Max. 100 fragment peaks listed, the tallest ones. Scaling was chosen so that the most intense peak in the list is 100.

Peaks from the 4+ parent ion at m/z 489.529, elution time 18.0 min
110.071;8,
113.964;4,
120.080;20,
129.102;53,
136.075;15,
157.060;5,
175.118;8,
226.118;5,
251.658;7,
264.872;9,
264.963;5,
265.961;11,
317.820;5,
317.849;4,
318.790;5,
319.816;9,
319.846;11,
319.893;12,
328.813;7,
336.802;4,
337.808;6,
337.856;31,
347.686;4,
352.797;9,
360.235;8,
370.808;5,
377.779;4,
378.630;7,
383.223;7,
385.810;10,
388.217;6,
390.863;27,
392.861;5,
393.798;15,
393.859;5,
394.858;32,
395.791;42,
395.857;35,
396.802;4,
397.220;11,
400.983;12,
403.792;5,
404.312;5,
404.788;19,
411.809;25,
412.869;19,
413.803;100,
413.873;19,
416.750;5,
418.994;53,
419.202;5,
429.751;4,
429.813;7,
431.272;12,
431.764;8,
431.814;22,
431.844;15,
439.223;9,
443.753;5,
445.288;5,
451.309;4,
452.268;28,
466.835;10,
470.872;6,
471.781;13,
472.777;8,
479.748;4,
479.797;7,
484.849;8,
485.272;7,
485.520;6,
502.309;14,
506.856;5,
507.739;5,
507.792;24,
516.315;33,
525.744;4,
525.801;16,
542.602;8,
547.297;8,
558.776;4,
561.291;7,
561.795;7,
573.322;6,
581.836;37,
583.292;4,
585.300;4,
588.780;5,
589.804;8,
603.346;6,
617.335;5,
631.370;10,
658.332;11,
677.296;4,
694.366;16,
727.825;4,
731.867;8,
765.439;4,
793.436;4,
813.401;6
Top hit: FDRFKVMKAKKMRNR - 0.99
PTMs: none | Molecular formula: C86H147N29O19S2 | Calculated mass: 1954.0869 Da | Cleavages seen: 8 of 14 | Neutral mass: 1954.087 Da | Stretches of unproven order: D2-R3, F4-K5, K10-N14
Annotation: 120.080 is imm F; 175.118 is y_1; 347.686 is b_5^2+; 388.217 is b_6-18^2+; 397.220 is b_6^2+; 416.750 is y_6^2+; 419.202 is b_3; 443.753 is y_7-17^2+; 452.268 is y_7^2+; 485.272 is precursor-17^4+; 485.520 is precursor-17^4+ M+1; 516.315 is y_8^2+; 573.322 is y_9-17^2+; 581.836 is y_9^2+; 603.346 is y_14^3+; 631.370 is y_10^2+; 694.366 is b_5; 765.439 is a_6; 793.436 is b_6
Further peaks fit a co-eluting peptide: SDKYFHARGNYDAAKRG, charge 4, m/z 489.74; its peaks: 360.235 is y_3; 431.272 is y_4; 502.309 is y_5; 617.335 is y_6

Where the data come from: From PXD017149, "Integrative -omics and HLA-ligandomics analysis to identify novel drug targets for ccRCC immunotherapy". Sample species: Homo sapiens. Conditions of this sample: material: tumor tissue; clinical group: clear cell renal cell carcinoma; extract: HLA class II peptides (Tü39 and L243 immunoprecipitation). Digestion protocol: none (no protease). The mass spectrometer used was LTQ Orbitrap, with HCD as the fragmentation method.